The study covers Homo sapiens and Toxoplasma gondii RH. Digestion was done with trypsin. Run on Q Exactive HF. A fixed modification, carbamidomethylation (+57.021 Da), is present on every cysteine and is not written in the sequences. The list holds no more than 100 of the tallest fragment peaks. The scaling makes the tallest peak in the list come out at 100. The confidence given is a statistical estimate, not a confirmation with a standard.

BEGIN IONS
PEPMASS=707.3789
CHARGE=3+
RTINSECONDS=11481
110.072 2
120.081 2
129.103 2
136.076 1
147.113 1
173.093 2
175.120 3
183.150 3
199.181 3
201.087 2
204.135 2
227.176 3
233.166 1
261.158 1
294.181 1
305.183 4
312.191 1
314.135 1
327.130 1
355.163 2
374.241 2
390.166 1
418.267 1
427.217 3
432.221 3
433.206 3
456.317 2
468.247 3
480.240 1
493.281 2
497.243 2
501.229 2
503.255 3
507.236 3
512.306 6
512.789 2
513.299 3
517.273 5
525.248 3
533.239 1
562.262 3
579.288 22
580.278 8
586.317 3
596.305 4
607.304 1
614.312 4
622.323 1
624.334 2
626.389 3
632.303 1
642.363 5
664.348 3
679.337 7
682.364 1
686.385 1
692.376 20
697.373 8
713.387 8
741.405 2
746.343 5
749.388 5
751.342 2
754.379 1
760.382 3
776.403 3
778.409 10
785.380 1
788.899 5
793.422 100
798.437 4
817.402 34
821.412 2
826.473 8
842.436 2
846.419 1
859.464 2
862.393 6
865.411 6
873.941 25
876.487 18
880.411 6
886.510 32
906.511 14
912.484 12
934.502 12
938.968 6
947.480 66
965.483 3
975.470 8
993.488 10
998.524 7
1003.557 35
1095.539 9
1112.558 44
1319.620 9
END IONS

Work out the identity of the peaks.
175.120	y1
517.273	y4
632.303	y5
746.343	y6
1319.620	y11
788.899	y13²⁺
817.402	y14²⁺
873.941	y15²⁺
947.480	y16²⁺
227.176	b2
374.241	b3
938.968	y16-NH3²⁺
793.422	b14-H2O²⁺
199.181	a2
120.081	imm(F)
136.076	imm(Y)

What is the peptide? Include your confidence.
* LLFLGTRPLAYENDLNDR: 99%
Probably co-isolated: GM[Oxidation]SLNLEPDNVGVVVFGNDK (3+, m/z 707.35): y1 147.113, y4 433.206, y5 580.278, y6 679.337, y7 778.409, y9 934.502